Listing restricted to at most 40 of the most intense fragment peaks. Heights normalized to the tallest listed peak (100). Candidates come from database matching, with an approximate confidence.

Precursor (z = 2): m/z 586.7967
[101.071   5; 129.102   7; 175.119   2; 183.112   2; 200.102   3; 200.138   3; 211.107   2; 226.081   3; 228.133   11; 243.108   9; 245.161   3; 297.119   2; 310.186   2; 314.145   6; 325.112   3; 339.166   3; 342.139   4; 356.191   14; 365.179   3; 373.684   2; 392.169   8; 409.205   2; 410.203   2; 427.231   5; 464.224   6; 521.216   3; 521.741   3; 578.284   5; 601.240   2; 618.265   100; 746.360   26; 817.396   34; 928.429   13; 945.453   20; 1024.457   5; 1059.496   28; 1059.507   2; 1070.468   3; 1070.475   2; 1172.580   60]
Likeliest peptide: INQAKPEC(cam)GR
Confidence: 99%
Modifications: carbamidomethylation on C8 | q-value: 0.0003 | Neutral mass: 1171.579 Da | Residues the ladder does not order: C8-G9
Assignments: 175.119 -> y1; 392.169 -> y3; 521.216 -> y4; 618.265 -> y5; 746.360 -> y6; 373.684 -> y6 2+; 817.396 -> y7; 409.205 -> y7 2+; 945.453 -> y8; 1059.496 -> y9; 228.133 -> b2; 356.191 -> b3; 427.231 -> b4; 601.240 -> y5-NH3; 928.429 -> y8-NH3; 464.224 -> y8-H2O 2+; 521.741 -> y9-NH3 2+; 211.107 -> b2-NH3; 339.166 -> b3-NH3; 410.203 -> b4-NH3; 200.138 -> a2; 578.284 -> precursor-NH3 2+; 1172.580 -> precursor; 200.102 -> int. QA; 243.108 -> int. NQ; 314.145 -> int. NQA; 101.071 -> immonium Q

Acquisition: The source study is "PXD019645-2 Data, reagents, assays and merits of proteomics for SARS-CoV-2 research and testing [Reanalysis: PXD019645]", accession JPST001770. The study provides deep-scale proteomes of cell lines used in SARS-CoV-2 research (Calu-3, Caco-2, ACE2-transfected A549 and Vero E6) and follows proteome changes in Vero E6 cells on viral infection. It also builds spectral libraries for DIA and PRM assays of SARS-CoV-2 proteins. Enzyme used for proteolysis: trypsin. Data were collected on Orbitrap Fusion Lumos.